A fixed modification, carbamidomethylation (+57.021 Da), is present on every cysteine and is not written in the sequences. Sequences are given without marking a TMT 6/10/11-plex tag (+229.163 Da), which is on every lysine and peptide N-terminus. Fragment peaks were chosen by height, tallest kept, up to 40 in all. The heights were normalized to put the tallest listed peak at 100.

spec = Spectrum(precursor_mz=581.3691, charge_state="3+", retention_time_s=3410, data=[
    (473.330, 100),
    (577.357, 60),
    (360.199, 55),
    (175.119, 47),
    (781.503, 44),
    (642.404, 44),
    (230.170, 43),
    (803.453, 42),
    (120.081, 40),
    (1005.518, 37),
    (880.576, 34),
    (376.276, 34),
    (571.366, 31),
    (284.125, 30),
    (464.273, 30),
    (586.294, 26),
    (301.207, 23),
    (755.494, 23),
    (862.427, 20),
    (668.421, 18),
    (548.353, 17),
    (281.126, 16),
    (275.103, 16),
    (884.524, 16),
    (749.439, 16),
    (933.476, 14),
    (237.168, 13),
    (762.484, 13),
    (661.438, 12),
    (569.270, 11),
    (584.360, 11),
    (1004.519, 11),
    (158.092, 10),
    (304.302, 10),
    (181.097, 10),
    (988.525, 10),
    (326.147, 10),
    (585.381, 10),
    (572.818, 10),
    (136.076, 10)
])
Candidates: {"LLDPLVLFEPK": "99%"}
Modified residues: only the fixed ones | Monoisotopic mass: 1741.0795 Da | Matched intensity: 37% | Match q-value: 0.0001 | Neutral mass: 1741.085 Da | Order taken from the database: L1-D3, F8-E9
Peak annotations:
473.330: y2
781.503: b5
230.170: intact tag
120.081: Imm-F
880.576: b6
376.276: y1
571.366: b3
668.421: b4
749.439: y4
237.168: y2^2
584.360: y3-H2O

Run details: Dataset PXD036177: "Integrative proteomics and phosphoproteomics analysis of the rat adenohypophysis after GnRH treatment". Organism of origin: Rattus norvegicus. Sample conditions: material: adenohypophysis; multiplexed conditions: negative control and GnRH (gonadorelin) treated. Digestion protease: trypsin. These are HCD spectra acquired on Q Exactive HF.